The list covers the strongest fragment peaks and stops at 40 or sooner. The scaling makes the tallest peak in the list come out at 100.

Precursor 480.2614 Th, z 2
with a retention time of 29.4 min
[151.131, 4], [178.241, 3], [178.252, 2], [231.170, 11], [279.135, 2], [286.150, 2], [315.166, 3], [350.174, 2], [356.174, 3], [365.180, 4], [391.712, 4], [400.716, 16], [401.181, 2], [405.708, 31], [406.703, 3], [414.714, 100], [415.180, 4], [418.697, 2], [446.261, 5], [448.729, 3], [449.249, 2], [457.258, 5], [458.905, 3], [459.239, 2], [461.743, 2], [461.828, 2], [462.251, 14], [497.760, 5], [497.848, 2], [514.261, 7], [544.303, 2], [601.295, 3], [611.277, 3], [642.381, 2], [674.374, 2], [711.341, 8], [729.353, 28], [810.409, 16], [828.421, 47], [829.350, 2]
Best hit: ERVESQVL
Probability correct: 95%
Elemental formula: C40H70N12O15
Mass error: -0.1 ppm
Intensity explained: 74%
Bond coverage: 5 of 7
Protein match: Storkhead-box protein 1 (STOX1, Q6ZVD7)
Location: 787-794
Protein's organism: Homo sapiens
Measured neutral mass: 958.508 Da
Order not shown by the fragments: E1-R2, V3-E4
Annotation:
  231.170 y2
  286.150 b2
  315.166 internal SQV
  356.174 b6-H2O^2
  365.180 b6^2
  405.708 b7-H2O^2
  414.714 b7^2
  446.261 y4
  514.261 b4
  601.295 b5
  674.374 y6
  711.341 b6-H2O
  729.353 b6
  810.409 b7-H2O
  828.421 b7

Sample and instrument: The sample derives from Homo sapiens. HLA class I immunoaffinity purification with pan-HLA antibody W6/32 from CD34-enriched progenitor cells; peptides separated on 25 cm PepMap nano-LC column, 90 min gradient, Orbitrap Fusion Lumos, data-dependent top-speed CID, m/z 400–650. Conditions of this sample: material: CD34-enriched hematopoietic progenitor cells from mobilized blood; clinical group: benign (no hematological malignancy); extract: HLA class I peptides (W6/32 immunoaffinity); method: nano-LC-MS/MS, Orbitrap Fusion Lumos, CID, positive. Was there a digestion step? No, the peptides were measured without protease treatment. Precursor fragmentation: CID.